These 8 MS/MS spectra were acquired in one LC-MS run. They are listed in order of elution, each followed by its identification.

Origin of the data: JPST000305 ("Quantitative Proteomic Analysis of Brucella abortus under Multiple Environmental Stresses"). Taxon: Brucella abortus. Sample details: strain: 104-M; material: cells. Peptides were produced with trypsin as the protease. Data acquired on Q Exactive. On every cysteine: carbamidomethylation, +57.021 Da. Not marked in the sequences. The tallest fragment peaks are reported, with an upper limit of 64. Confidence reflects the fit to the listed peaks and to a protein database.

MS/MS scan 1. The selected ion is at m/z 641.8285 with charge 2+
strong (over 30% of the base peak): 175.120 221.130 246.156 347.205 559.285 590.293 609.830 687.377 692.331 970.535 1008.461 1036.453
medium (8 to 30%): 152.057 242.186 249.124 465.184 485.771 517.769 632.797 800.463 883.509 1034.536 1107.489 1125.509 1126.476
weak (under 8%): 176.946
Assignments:
- y1, 175.120
- a2, 221.130
- internal IK, 242.186
- b2, 249.124
- y3, 347.205
- b4-H2O, 465.184
- y9-CH4SO^2, 485.771
- y9^2, 517.769
- y5, 559.285
- p-CH4SO^2, 609.830
- y6, 687.377
- y7, 800.463
- y9-CH4SO, 970.535
- y9, 1034.536
Best candidate: TFSM(+15.99)IKPDATR
Reliability: almost certain, 99%
Other possibilities: none
Formula: C55H91N15O18S; Backbone bonds with an ion: 6 of 10; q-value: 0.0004; Species: Brucella abortus

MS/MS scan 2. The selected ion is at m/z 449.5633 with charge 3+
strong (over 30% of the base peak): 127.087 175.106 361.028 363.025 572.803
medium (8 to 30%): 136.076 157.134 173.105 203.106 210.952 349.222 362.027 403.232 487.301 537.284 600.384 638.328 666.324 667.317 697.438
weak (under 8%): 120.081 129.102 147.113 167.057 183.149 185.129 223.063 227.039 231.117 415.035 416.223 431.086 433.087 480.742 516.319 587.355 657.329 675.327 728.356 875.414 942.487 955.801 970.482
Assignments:
- y6^2, 416.223
- y7^2, 480.742
- y8^2, 537.284
- y9^2, 572.803
- y10^2, 638.328
- y5-H2O, 657.329
- y5, 675.327
Best candidate: AMAIEREEIER
Reliability: almost certain, 99%
Other possibilities: none
Formula: C55H95N17O20S; Backbone bonds with an ion: 6 of 10; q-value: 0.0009; Species: Brucella abortus

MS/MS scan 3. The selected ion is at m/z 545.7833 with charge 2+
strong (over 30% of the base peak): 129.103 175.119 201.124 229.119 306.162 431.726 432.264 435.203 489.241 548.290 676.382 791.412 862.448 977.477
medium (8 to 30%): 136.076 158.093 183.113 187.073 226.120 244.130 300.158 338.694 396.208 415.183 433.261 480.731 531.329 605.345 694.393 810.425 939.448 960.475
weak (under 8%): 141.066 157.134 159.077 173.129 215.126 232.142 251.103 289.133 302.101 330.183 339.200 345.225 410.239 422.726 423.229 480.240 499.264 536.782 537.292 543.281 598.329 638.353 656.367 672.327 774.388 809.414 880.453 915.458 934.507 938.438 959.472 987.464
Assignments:
- y1-NH3, 158.093
- internal DA-CO, 159.077
- y1, 175.119
- internal DA, 187.073
- a2, 201.124
- b2, 229.119
- internal DK, 244.130
- y2-NH3, 289.133
- b3, 300.158
- internal DAD, 302.101
- y2, 306.162
- y5-NH3^2, 330.183
- y5^2, 338.694
- y6^2, 396.208
- b4, 415.183
- y7-H2O^2, 422.726
- y7^2, 431.726
- y3, 435.203
- y8-H2O^2, 480.240
- y8-NH3^2, 480.731
- y8^2, 489.241
- p-H2O^2, 536.782
- b5, 543.281
- y4, 548.290
- b6-H2O, 638.353
- b6, 656.367
- y5, 676.382
- y6-NH3, 774.388
- y6, 791.412
- y7, 862.448
- y8-H2O, 959.472
- y8, 977.477
Best candidate: IDADKLEMR
Reliability: almost certain, 99%
Other possibilities: none
Formula: C45H79N13O16S; Backbone bonds with an ion: 8 of 8; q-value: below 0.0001; Species: Brucella abortus
Probable second peptide in the scan: ITHAQNSADYVSIGR [z=3] - y2 232.142, y3 345.225, y5 531.329, y6 694.393, y7 809.414, y8 880.453, b9 938.438

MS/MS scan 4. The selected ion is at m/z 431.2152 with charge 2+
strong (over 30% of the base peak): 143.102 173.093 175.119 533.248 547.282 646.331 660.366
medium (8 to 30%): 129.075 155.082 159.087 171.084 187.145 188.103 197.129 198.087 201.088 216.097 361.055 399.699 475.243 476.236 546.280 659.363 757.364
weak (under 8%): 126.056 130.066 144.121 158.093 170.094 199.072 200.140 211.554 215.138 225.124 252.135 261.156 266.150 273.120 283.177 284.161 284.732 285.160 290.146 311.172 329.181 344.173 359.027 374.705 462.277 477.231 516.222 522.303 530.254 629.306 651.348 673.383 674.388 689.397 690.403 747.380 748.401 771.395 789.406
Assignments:
- y1-NH3, 158.093
- y1, 175.119
- a2, 188.103
- b2-H2O, 198.087
- b2-NH3, 199.072
- b2, 216.097
- y2-NH3, 273.120
- y2, 290.146
- b3-H2O, 311.172
- b3, 329.181
- y4-NH3, 516.222
- y4, 533.248
- y5-NH3, 629.306
- y5, 646.331
- y6, 747.380
Best candidate: NTLGWDR
Reliability: almost certain, 99%
Other possibilities: none
Formula: C37H56N12O12; Backbone bonds with an ion: 5 of 6; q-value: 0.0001; Species: Brucella abortus

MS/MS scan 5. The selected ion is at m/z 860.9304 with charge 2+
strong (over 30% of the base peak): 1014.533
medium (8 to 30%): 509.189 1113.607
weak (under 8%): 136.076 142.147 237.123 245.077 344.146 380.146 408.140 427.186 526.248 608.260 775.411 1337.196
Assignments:
- imm Y, 136.076
- a2, 237.123
- internal DE, 245.077
- internal DEV, 344.146
- b3, 380.146
- internal YDE, 408.140
- b4, 509.189
- b5, 608.260
- y8, 775.411
- y11, 1014.533
- y12, 1113.607
Best candidate: TYDEVVPAAGATNSAVR
Reliability: highly likely, 90%
Other possibilities: none
Formula: C73H117N21O27; Backbone bonds with an ion: 5 of 16; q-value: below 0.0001; Species: Brucella abortus

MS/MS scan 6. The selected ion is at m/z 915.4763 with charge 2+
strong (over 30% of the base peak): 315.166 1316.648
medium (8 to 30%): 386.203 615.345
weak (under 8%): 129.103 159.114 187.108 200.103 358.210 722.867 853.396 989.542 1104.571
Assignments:
- a2, 159.114
- b2, 187.108
- internal QA, 200.103
- b3, 315.166
- a4, 358.210
- b4, 386.203
- y5, 615.345
- y8, 989.542
- y9, 1104.571
- y11, 1316.648
Best candidate: SVQAKPDDNFIPTLER
Reliability: highly likely, 90%
Other possibilities: none
Formula: C80H128N22O27; Backbone bonds with an ion: 7 of 15; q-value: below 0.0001; Species: Brucella abortus

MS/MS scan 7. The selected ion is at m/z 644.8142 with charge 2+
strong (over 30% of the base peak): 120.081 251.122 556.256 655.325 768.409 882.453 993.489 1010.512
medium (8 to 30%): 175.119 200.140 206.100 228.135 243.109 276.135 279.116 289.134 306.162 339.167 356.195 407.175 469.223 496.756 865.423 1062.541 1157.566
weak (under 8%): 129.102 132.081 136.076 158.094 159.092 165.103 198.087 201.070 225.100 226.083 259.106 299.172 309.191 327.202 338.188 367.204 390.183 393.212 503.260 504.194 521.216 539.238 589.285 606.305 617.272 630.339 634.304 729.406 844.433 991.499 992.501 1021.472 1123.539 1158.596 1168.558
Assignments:
- imm F, 120.081
- imm Y, 136.076
- y1-NH3, 158.094
- y1, 175.119
- internal QN, 243.109
- a2, 251.122
- internal FQ, 276.135
- b2, 279.116
- y2-NH3, 289.134
- y2, 306.162
- internal NLV, 327.202
- internal QNL, 356.195
- b3, 407.175
- y3, 469.223
- y8-H2O^2, 496.756
- internal FQNL, 503.260
- b4-NH3, 504.194
- b4, 521.216
- y4, 556.256
- a5, 606.305
- b5-NH3, 617.272
- b5, 634.304
- y5, 655.325
- y6, 768.409
- y7-NH3, 865.423
- y7, 882.453
- y8-H2O, 992.501
- y8-NH3, 993.489
- y8, 1010.512
Best candidate: MFQNLVSYMR
Reliability: almost certain, 99%
Other possibilities: none
Formula: C57H89N15O15S2; Backbone bonds with an ion: 8 of 9; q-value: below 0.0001; Species: Brucella abortus
Probable second peptide in the scan: NIAFDVGPMGIR [z=2] - b2 228.135, b3 299.172, y6 630.339, y7 729.406, y8 844.433, y9 991.499, y10 1062.541

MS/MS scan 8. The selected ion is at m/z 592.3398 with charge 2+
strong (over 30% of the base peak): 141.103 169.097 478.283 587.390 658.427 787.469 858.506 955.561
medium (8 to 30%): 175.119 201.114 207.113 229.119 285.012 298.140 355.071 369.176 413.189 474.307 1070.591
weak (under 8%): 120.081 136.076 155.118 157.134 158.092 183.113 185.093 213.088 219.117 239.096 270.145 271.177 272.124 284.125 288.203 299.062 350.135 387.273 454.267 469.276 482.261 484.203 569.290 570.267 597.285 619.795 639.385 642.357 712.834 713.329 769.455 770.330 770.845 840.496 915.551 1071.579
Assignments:
- internal PA-CO, 141.103
- y1-NH3, 158.092
- internal PA, 169.097
- y1, 175.119
- internal DP-CO, 185.093
- internal DP, 213.088
- b2, 229.119
- y2-NH3, 271.177
- internal AEA, 272.124
- internal DPA, 284.125
- y2, 288.203
- internal PAE, 298.140
- internal PAEA, 369.176
- y3, 387.273
- y9-H2O^2, 469.276
- y4, 474.307
- y9^2, 478.283
- internal PAEAL, 482.261
- y5, 587.390
- b6, 597.285
- y6, 658.427
- y7-H2O, 769.455
- y7, 787.469
- y8-H2O, 840.496
- y8, 858.506
- y9, 955.561
- y10, 1070.591
Best candidate: IDPAEALSVLR
Reliability: almost certain, 99%
Other possibilities: none
Formula: C52H90N14O17; Backbone bonds with an ion: 10 of 10; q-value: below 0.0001; Species: Brucella abortus